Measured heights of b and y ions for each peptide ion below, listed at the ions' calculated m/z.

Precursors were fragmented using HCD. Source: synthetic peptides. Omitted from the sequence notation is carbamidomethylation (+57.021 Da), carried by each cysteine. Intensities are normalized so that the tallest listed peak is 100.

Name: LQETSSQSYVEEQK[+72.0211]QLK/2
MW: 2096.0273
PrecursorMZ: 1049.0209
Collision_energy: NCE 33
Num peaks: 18
147.113 14 y1
242.150 100 b2
260.197 10 y2
371.193 35 b3
388.255 17 y3
472.240 9 b4
588.372 51 y4
716.430 34 y5
845.473 38 y6
974.515 62 y7
1073.584 53 y8
1236.647 39 y9
1323.679 57 y10
1451.738 13 y11
1538.770 33 y12
1625.802 22 y13
1726.849 22 y14
1855.892 13 y15

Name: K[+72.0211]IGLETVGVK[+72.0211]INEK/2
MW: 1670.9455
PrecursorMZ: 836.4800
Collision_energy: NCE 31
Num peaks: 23
147.113 38 y1
276.155 15 y2
314.207 72 b2
371.229 87 b3
390.198 46 y3
484.313 22 b4
503.282 51 y4
613.356 13 b5
703.398 60 y5
802.467 12 y6
813.472 3 b7
859.488 85 y7
870.493 1 b8
958.557 35 y8
969.562 8 b9
1059.604 59 y9
1188.647 49 y10
1282.762 1 b11
1301.731 13 y11
1358.753 100 y12
1396.805 1 b12
1471.837 13 y13
1525.847 1 b13

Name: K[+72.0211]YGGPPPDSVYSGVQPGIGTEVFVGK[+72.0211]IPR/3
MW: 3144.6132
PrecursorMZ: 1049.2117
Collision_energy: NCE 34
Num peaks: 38
175.119 17 y1
211.108 14 b3^2
272.172 64 y2
364.187 8 b2
371.235 2 y6^2
385.256 22 y3
421.208 8 b3
442.711 2 b8^2
478.230 15 b4
486.227 7 b9^2
535.761 4 b10^2
575.282 21 b5
585.372 13 y4
642.393 77 y5
672.335 14 b6
689.320 3 b13^2
741.462 41 y6
771.438 33 y14^2
884.415 8 b8
888.530 86 y7
971.447 14 b9
987.599 52 y8
1070.515 30 b10
1116.641 29 y9
1129.552 4 b22^2
1217.689 25 y10
1233.579 10 b11
1252.621 3 b24^2
1274.710 98 y11
1320.611 7 b12
1377.632 11 b13
1387.794 9 y12
1476.701 11 b14
1541.869 100 y14
1604.759 15 b15
1669.927 4 y15
1758.833 11 b17
1871.917 3 b18

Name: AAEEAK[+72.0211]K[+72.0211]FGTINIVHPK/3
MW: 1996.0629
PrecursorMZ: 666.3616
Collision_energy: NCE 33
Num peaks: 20
143.081 83 b2
147.113 100 y1
244.166 88 y2
272.124 26 b3
381.224 62 y3
401.167 14 b4
410.756 6 y7^2
472.204 15 b5
480.293 29 y4
593.377 34 y5
672.320 17 b6
707.420 67 y6
763.440 8 y12^2
820.504 24 y7
863.480 14 y14^2
872.436 14 b7
921.552 39 y8
978.573 44 y9
1125.641 45 y10
1325.758 12 y11

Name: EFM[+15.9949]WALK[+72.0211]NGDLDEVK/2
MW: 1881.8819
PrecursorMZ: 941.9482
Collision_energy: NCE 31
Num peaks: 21
147.113 72 y1
246.181 16 y2
277.118 37 b2
388.195 2 y7^2
424.154 58 b3
490.251 48 y4
583.271 7 b9^2
601.817 15 y10^2
603.335 44 y5
610.233 2 b4
681.270 33 b5
697.326 10 b11^2
718.362 19 y6
775.383 71 y7
803.893 4 y13^2
877.427 12 y14^2
889.426 100 y8
1089.542 91 y9
1202.626 38 y10
1273.663 53 y11
1459.743 52 y12

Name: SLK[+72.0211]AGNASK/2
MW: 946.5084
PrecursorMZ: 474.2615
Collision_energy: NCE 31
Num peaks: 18
147.113 10 y1
201.123 33 b2
234.145 15 y2
236.642 1 b4^2
305.182 7 y3
357.693 1 b7^2
374.203 47 y7^2
401.239 29 b3
419.225 5 y4
430.745 11 y8^2
472.277 5 b4
476.246 46 y5
547.283 100 y6
643.341 1 b6
714.378 1 b7
747.400 97 y7
801.410 1 b8
860.484 1 y8

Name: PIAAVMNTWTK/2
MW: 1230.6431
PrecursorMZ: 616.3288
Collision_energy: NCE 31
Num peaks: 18
147.113 100 y1
211.144 74 b2
248.160 15 y2
282.181 37 b3
353.218 33 b4
434.240 15 y3
452.287 12 b5
511.260 2 y9^2
535.287 14 y4
583.327 15 b6
649.330 18 y5
697.370 2 b7
780.371 31 y6
798.418 5 b8
879.439 15 y7
950.476 15 y8
1021.514 93 y9
1134.598 23 y10

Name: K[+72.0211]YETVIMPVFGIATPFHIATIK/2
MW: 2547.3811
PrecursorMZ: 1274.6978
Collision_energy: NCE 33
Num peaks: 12
364.187 33 b2
432.282 18 y4
493.229 47 b3
594.277 27 b4
682.425 13 y6
693.345 14 b5
926.546 57 y8
1098.631 15 y10
1268.736 21 y12
1415.805 11 y13
1611.926 100 y15
1742.966 44 y16

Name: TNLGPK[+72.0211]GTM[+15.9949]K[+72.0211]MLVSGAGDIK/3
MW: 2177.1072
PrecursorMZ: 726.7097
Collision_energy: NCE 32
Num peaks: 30
147.113 52 y1
216.098 90 b2
260.197 64 y2
324.172 8 y7^2
329.182 55 b3
375.224 5 y3
386.203 43 b4
430.248 6 y9^2
432.245 25 y4
503.282 15 y5
560.304 29 y6
594.800 30 b10^2
647.336 100 y7
660.320 13 b11^2
669.344 17 y12^2
683.372 26 b6
740.394 4 b7
746.404 98 y8
848.436 13 y15^2
859.488 76 y9
902.453 4 b17^2
925.474 3 y17^2
988.477 21 b9
990.529 27 y10
1188.593 4 b10
1190.645 17 y11
1319.633 7 b11
1337.680 1 y12
1438.728 1 y13
1495.750 2 y14

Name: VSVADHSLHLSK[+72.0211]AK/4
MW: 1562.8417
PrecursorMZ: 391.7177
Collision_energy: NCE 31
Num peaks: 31
147.113 15 y1
187.108 47 b2
218.150 12 y2
253.153 1 y4^2
286.176 1 b3
309.695 5 y5^2
364.877 8 y9^3
378.224 9 y6^2
403.219 7 y10^3
405.211 1 b8^2
418.266 8 y3
426.898 21 y11^3
434.766 1 y7^2
459.921 20 y12^3
472.240 1 b5
473.253 1 b13^3
473.741 3 b9^2
478.282 5 y8^2
488.932 26 y13^3
505.298 33 y4
546.812 33 y9^2
604.325 26 y10^2
618.382 22 y5
639.844 100 y11^2
689.378 3 y12^2
755.441 16 y6
809.415 1 b8
868.525 8 y7
955.557 11 y8
1092.616 1 y9
1207.643 1 y10

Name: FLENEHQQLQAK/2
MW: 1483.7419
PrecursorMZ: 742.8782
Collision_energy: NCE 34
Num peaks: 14
147.113 64 y1
218.150 100 y2
261.160 88 b2
346.208 30 y3
390.202 17 b3
459.293 43 y4
504.245 7 b4
633.288 13 b5
669.826 35 b11^2
770.347 29 b6
898.405 34 b7
1026.464 3 b8
1139.548 3 b9
1338.644 7 b11

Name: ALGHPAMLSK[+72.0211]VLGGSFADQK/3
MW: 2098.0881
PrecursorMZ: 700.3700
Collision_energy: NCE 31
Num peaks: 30
138.089 1 y2^2
147.113 12 y1
185.128 6 b2
242.150 17 b3
275.171 25 y2
379.209 12 b4
390.198 13 y3
396.215 7 b8^2
439.731 1 b9^2
461.235 10 y4
539.789 7 b10^2
547.299 9 b6
589.324 10 b11^2
608.304 5 y5
611.327 4 y11^2
674.376 2 b13^2
678.339 14 b7
695.336 8 y6
752.357 34 y7
776.906 3 y14^2
791.423 40 b8
809.379 100 y8
855.456 5 b17^2
878.455 25 b9
922.463 61 y9
929.480 2 y17^2
1021.531 10 y10
1078.571 21 b10
1177.640 30 b11
1290.724 1 b12